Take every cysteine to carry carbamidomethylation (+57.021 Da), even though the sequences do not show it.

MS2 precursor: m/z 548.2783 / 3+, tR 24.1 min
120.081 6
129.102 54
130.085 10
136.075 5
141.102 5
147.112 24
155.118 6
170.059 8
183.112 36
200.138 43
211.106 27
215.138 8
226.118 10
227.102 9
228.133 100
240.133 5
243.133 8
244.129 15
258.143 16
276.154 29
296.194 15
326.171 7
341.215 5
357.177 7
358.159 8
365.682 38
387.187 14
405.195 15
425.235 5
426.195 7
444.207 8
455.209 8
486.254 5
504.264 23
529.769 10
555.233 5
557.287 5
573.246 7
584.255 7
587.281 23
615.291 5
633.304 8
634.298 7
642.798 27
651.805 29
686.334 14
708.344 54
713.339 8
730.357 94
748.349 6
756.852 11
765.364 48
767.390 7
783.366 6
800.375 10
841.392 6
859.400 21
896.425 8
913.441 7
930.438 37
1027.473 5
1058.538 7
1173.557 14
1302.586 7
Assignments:
y1 +K: 147.112
y2 +E: 276.154
y3 +E: 405.195
y4 +V: 504.264
y5 +E: 633.304
y6 +P: 730.357
y6^2: 365.682
y7 +E: 859.400
y8 +A: 930.438
y9 +K: 1058.538
y9^2: 529.769
y10 +D: 1173.557
y10^2: 587.281
y11 +E: 1302.586
y11^2: 651.805
y12^2 +I: 708.344
y13^2 +N: 765.364
b2 +LN: 228.133
b3 +I: 341.215
y1-H2O: 129.102
y1-NH3: 130.085
y2-H2O: 258.143
y3-H2O: 387.187
y4-H2O: 486.254
y5-H2O: 615.291
y7-H2O: 841.392
y11-H2O^2: 642.798
y13-NH3^2: 756.852
b2-NH3: 211.106
b7-NH3: 767.390
b8-NH3: 896.425
a2: 200.138
internal IE-CO: 215.138
internal EP: 227.102
internal IE: 243.133
internal DK: 244.129
internal PEV: 326.171
internal NIE: 357.177
internal IED: 358.159
internal EDKA: 444.207
internal EPEV: 455.209
internal PEVEE: 584.255
Proposed sequence: LNIEDKAEPEVEEK - confident
Mods: none
Elemental formula: C70H115N17O28
Error: +2.0 ppm
Backbone bonds with an ion: 13 of 13
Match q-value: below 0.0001

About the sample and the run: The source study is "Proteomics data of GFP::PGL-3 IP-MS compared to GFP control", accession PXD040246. Material from Caenorhabditis elegans was analysed. Recorded for this sample: material: embryos; treatment: heat stress (26 °C); extract: GFP-Trap immunoprecipitation. Proteolysis was carried out with trypsin. Setup: Orbitrap Exploris 480, HCD.